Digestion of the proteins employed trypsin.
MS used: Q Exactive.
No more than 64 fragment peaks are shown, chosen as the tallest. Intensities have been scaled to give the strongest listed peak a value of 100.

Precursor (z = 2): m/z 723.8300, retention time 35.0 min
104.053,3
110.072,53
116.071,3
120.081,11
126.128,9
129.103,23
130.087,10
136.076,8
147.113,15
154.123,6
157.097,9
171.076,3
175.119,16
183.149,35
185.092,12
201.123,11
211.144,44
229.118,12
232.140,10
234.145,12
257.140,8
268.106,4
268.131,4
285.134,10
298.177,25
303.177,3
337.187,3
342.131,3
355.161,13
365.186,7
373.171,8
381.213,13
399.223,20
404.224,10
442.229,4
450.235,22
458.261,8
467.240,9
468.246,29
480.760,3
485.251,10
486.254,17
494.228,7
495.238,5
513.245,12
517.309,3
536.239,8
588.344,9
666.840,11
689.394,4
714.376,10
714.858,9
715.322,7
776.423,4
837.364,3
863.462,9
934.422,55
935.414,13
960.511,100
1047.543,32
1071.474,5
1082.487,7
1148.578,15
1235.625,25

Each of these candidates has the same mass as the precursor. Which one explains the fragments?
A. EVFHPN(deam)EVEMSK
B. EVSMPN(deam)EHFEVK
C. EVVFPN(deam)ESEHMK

EVFHPN(deam)EVEMSK (A). Matched b and y ions per candidate: 11 for A, 2 for B and 2 for C.

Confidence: 95%
Fragment matches: y1 = 147.113, y2 = 234.145, y3 = 365.186, y4 = 494.228, y7 = 837.364, y8 = 934.422, y9 = 1071.474, y9(2+) = 536.239, b2 = 229.118, b4 = 513.245, b9 = 1082.487, y1-H2O = 129.103, y1-NH3 = 130.087, b4-H2O = 495.238, a2 = 201.123, a4 = 485.251, precursor-NH3(2+) = 715.322, internal PN(deam)E = 342.131, Imm-M = 104.053, Imm-H = 110.072, Imm-F = 120.081